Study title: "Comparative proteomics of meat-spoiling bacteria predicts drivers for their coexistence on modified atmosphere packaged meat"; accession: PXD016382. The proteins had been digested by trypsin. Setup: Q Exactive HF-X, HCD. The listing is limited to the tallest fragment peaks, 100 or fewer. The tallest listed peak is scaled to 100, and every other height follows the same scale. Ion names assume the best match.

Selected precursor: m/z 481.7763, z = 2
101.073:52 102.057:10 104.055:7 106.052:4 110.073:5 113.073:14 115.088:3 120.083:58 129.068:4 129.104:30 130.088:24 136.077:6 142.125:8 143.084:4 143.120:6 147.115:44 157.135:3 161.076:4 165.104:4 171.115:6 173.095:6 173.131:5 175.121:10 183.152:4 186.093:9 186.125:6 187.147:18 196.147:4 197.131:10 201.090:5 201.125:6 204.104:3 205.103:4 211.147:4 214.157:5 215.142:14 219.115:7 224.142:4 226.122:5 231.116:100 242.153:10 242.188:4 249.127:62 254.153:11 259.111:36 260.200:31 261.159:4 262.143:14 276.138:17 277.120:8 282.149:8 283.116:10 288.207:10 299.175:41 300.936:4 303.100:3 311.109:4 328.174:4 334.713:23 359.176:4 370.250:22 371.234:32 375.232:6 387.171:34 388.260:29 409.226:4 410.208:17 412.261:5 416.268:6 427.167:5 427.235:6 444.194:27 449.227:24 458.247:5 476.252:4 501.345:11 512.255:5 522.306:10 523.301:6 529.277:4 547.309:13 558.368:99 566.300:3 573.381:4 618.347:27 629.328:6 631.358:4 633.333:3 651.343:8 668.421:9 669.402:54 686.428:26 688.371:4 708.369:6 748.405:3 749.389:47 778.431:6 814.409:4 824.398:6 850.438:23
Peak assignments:
  147.115 y1
  260.200 y2
  388.260 y3
  501.345 y4
  558.368 y5
  686.428 y6
  277.120 b2
  129.104 y1-H2O
  130.088 y1-NH3
  242.188 y2-H2O
  370.250 y3-H2O
  371.234 y3-NH3
  669.402 y6-NH3
  259.111 b2-H2O
  387.171 b3-H2O
  444.194 b4-H2O
  102.057 a1
  249.127 a2
  143.120 int. GI-CO
  171.115 int. GI
  214.157 int. IQ-CO
  242.153 int. IQ
  276.138 int. FQ
  299.175 int. QGI
  412.261 int. GIQI
  427.235 int. QGIQ
  101.073 Imm-Q
  120.083 Imm-F
Best match: EFQGIQIK, confident, 99%
PTMs: none; Theoretical neutral mass: 961.5233 Da; Precursor error: +15.3 ppm; Intensity explained: 54%; Bond coverage: 6 of 7; From protein: UPF0342 protein RAK27_15575 (RAK27_15575, A0AAW9JTA1); Protein positions: 44-51